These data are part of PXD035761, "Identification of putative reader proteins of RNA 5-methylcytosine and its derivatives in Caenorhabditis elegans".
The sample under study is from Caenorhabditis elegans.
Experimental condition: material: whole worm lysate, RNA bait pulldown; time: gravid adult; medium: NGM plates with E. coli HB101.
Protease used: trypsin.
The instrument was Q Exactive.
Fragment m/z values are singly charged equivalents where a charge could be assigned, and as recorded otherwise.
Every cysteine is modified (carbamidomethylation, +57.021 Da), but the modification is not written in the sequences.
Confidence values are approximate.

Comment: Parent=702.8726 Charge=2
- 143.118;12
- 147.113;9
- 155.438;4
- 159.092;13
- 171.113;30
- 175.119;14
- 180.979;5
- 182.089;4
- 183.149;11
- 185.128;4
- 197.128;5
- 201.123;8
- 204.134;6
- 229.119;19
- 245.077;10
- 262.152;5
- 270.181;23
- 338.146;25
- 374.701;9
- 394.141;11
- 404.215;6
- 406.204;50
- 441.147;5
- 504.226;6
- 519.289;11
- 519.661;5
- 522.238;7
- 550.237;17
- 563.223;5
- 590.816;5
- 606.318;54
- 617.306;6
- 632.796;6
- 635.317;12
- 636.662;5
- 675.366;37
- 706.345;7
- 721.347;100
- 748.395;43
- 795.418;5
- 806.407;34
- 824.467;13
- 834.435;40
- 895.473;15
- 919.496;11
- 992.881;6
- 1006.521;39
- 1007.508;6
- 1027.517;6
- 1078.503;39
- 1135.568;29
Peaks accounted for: 147.113 y1, 204.134 y2, 404.215 y4, 675.366 y7, 806.407 y8, 919.496 y9, 1006.521 y10, 1135.568 y11, 171.113 b2, 270.181 b3, 143.118 a2
Likeliest peptide: GLVESLMGTLAEGK
Conf.: 99%
Competing matches: none
Modifications: none
Chemical formula: C60H105N15O21S
Precursor error: -1.7 ppm
Cleavages seen: 9 of 13
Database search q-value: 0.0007